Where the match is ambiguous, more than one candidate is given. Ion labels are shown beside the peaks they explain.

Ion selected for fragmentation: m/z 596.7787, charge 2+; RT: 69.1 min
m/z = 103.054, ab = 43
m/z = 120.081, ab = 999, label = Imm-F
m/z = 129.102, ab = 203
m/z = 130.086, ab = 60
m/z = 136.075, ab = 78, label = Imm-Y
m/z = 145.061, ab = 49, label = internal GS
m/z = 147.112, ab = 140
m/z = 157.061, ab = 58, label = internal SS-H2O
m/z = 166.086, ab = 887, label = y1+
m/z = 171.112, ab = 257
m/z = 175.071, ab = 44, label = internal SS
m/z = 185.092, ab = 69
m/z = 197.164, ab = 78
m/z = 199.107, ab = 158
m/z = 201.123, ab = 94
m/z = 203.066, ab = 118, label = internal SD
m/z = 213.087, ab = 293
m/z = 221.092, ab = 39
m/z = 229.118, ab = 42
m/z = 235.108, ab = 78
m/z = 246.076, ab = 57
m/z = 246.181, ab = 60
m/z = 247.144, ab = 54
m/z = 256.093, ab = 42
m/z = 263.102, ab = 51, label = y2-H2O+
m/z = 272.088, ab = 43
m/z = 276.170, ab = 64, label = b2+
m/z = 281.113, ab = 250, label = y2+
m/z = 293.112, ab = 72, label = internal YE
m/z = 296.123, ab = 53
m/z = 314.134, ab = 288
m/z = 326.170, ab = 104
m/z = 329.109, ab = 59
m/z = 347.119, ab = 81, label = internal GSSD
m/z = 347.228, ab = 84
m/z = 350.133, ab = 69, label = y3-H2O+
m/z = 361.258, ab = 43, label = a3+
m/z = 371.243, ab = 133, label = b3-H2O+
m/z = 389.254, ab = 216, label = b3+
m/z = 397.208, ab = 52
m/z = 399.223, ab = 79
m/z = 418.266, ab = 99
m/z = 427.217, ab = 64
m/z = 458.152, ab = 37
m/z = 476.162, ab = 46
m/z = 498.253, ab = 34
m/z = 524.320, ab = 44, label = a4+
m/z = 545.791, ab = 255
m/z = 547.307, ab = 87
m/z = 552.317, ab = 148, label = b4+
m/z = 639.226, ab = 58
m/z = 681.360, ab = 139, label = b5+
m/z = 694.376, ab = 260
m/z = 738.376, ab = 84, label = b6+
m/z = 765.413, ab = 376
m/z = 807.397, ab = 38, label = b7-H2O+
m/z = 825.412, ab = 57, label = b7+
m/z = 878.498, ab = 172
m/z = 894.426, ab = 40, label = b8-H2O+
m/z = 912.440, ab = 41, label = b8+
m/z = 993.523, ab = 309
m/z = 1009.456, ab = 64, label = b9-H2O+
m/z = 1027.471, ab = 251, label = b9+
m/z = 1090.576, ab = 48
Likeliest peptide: KFIYEGSSDF, 99%
Formula: C56H77N11O18
Monoisotopic mass: 1191.5448 Da
Precursor mass error: -1.6 ppm
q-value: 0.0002
Organism: Homo sapiens
Measured neutral mass: 1191.543 Da

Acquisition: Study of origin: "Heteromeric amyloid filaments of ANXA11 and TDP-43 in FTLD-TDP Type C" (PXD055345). Material from Homo sapiens was analysed. The sample: material: prefrontal cortex, sarkosyl-insoluble filament extract; clinical group: FTLD-TDP type C; extract: sarkosyl-insoluble, chymotrypsin digest; fraction: 2. Digestion was done with chymotrypsin. Run on Q Exactive Plus, fragmented with HCD.